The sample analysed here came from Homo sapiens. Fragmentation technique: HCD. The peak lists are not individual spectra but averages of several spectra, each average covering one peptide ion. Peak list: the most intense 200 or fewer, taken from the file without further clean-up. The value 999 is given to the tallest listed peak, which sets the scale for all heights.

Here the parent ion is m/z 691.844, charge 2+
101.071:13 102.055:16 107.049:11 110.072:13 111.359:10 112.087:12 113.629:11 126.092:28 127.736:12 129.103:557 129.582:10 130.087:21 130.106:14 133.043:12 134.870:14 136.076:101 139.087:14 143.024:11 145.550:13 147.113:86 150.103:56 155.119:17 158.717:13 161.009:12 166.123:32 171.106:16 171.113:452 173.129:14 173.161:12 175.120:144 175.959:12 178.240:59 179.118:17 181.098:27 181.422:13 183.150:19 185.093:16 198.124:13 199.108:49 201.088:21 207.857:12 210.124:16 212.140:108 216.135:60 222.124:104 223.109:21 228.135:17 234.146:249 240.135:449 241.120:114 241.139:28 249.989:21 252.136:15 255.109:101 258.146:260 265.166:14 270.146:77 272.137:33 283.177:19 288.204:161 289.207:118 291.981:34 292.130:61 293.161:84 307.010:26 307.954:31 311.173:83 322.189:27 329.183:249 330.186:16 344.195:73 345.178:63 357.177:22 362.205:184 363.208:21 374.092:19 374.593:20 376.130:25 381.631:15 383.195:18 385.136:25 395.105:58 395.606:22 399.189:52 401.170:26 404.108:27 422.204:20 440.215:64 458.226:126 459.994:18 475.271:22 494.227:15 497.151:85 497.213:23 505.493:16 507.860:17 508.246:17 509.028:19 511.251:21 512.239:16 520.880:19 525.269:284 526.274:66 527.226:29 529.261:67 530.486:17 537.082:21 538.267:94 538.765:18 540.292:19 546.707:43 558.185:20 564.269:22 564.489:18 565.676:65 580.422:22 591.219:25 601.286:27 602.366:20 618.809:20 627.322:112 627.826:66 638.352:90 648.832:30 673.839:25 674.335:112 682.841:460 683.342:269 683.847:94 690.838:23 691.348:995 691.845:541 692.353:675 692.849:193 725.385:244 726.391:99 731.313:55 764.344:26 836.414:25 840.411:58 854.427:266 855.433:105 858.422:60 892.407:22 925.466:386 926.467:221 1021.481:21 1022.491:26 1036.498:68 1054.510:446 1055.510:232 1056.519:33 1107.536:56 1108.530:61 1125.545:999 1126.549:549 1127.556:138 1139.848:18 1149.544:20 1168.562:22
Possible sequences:
* (ac)-SKAEAESLYQSK [0.99]
Modifications: acetylation on the N-terminus | Molecular formula: C59H95N15O23 | Calculated mass: 1381.6725 Da | Cleavages seen: 11 of 11 | Taxon: Homo sapiens | Order taken from the database: none
Identified fragments: imm(Q) at 101.071, a(1) at 102.055, y(1)-H2O at 129.103, y(1)-NH3 at 130.087, y(1)-H2O+i at 130.106, imm(Y) at 136.076, y(1) at 147.113, AE internal at 201.088, y(2)-H2O at 216.135, y(2) at 234.146, b(2)-H2O at 240.135, b(2)-NH3 at 241.120, b(2)-H2O+i at 241.139, b(2) at 258.146, YQ internal at 292.130, b(3)-H2O at 311.173, b(3) at 329.183, b(3)+i at 330.186, y(3)-H2O at 344.195, y(3)-NH3 at 345.178, y(3) at 362.205, y(3)+i at 363.208, AEAE internal at 401.170, b(4)-H2O at 440.215, b(4) at 458.226, y(4)-NH3 at 508.246, b(9)²⁺ at 511.251, b(5)-NH3 at 512.239, y(4) at 525.269, y(4)+i at 526.274, b(5) at 529.261, y(11)²⁺ at 627.322, y(11)²⁺+i at 627.826, y(5) at 638.352, precursor-H2O²⁺ at 682.841, precursor-H2O²⁺+i at 683.342, precursor-H2O²⁺+2i at 683.847, precursor²⁺ at 691.845, precursor²⁺+i at 692.353, precursor²⁺+2i at 692.849, y(6) at 725.385, y(6)+i at 726.391, y(7)-H2O at 836.414, b(8)-H2O at 840.411, y(7) at 854.427, y(7)+i at 855.433, b(8) at 858.422, y(8) at 925.466, y(8)+i at 926.467, b(9) at 1021.481, b(9)+i at 1022.491, y(9)-H2O at 1036.498, y(9) at 1054.510, y(9)+i at 1055.510, y(9)+2i at 1056.519, y(10)-H2O at 1107.536, y(10)-NH3 at 1108.530, y(10) at 1125.545, y(10)+i at 1126.549, y(10)+2i at 1127.556, b(10) at 1149.544